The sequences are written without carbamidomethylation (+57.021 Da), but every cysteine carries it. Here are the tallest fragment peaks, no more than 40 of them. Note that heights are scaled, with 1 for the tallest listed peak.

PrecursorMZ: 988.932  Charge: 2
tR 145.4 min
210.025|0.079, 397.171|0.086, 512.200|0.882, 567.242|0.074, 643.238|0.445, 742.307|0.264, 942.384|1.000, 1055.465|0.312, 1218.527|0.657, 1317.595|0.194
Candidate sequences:
#1 INGEDMVYLPSYEMCR (prob. 90%)
Elemental formula: C84H129N21O28S3
Theoretical neutral mass: 1975.8478 Da
Share of listed intensity explained: 96%
Protein match: Protein smoothened (smo, P91682)
Location: 158-173
Order not shown by the fragments: I1-M6, P10-R16
Peaks accounted for:
b4-NH3: 397.17
b5-NH3: 512.20
b6-NH3: 643.24
b7-NH3: 742.31
y7: 942.38
y8: 1055.47
y9: 1218.53
y10: 1317.60

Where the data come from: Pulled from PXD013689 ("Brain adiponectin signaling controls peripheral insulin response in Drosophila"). Species: Drosophila melanogaster. The protease used was trypsin. What were the spectra measured on? Q Exactive.